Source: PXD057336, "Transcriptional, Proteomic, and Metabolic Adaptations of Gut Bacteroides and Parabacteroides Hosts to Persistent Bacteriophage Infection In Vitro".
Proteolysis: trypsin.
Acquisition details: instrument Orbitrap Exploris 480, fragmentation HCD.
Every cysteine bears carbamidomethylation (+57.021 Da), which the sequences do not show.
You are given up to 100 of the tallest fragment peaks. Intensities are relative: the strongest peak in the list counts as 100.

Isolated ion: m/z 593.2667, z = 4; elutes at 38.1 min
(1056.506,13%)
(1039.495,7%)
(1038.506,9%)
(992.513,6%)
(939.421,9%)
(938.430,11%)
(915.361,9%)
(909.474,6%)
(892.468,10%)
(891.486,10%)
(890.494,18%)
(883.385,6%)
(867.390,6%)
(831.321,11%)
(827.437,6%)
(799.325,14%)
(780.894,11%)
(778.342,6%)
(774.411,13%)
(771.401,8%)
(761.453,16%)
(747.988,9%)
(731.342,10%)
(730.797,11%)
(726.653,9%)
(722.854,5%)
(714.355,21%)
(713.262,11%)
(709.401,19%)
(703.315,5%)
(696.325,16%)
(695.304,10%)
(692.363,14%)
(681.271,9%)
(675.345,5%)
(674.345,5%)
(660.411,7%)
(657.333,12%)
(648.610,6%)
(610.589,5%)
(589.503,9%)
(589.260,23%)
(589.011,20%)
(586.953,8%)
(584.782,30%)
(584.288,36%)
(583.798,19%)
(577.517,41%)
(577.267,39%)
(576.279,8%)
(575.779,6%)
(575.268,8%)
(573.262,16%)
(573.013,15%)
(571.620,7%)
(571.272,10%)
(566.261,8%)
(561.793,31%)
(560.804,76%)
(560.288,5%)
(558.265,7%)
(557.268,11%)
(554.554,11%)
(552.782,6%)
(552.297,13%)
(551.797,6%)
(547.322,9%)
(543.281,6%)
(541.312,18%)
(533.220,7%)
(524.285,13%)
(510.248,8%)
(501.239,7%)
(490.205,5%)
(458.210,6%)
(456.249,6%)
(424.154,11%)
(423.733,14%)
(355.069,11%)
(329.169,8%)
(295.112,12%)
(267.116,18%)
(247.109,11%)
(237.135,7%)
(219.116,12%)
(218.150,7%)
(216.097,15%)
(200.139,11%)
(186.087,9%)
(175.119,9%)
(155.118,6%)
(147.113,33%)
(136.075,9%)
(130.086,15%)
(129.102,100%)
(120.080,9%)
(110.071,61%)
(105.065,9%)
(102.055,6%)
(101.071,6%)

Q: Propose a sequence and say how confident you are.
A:
* KANINPAHVDSEDHM(ox)ESNM(ox)AK, probability 99%

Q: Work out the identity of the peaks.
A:
- Imm-E, 102.055
- Imm-H, 110.071
- y1-H2O, 129.102
- y1-NH3, 130.086
- y1, 147.113
- b2, 200.139
- y2, 218.150
- b8 2+, 423.733
- y8 2+, 490.205
- b14 3+, 510.248
- b5-NH3, 524.285
- b5, 541.312
- y14 3+, 554.554
- y5, 566.261
- precursor-CH4SO 4+, 577.267
- precursor-CH4SO 4+ 13C, 577.517
- precursor-NH3 4+, 589.011
- precursor-NH3 4+ 13C, 589.260
- y16 3+, 610.589
- y17 3+, 648.610
- y12-CH4SO 2+, 681.271
- b7-NH3, 692.363
- y6, 695.304
- b13 2+, 696.325
- b7, 709.401
- y12 2+, 713.262
- y20 3+, 747.988
- y7-CH4SO, 778.342
- y14 2+, 831.321
- y16 2+, 915.361

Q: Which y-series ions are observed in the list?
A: y1, y2, y5, y6, y8, y12, y14, y16, y17 and y20.